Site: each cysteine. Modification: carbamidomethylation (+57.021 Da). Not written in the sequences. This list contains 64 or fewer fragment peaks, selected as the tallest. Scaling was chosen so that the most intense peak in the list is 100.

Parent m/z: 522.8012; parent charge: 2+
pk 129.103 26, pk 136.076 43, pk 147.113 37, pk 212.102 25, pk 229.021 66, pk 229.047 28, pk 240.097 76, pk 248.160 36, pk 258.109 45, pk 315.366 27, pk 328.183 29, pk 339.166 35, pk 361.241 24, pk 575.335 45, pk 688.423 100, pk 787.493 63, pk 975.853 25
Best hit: EQVLDVLTK (99%)
Calculated monoisotopic mass: 1043.5863 Da; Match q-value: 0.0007; From protein: NAD-capped RNA hydrolase NUDT12 (NUDT12, Q9BQG2); Residues: 425-433; Taxon: Homo sapiens
Fragment ions: {"688.42": "y6", "240.10": "b2-H2O", "787.49": "y7", "575.34": "y5", "258.11": "b2", "147.11": "y1", "248.16": "y2", "339.17": "b3-H2O", "129.10": "y1-H2O", "361.24": "y3"}

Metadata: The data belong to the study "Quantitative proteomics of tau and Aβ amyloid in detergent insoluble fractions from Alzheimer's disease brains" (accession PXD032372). Sample origin: Homo sapiens. Recorded for this sample: material: frontal cortex; clinical group: Alzheimer's disease. Proteins were subjected to digestion with trypsin. The fragmentation method was HCD, and the measurements were made on Orbitrap Eclipse.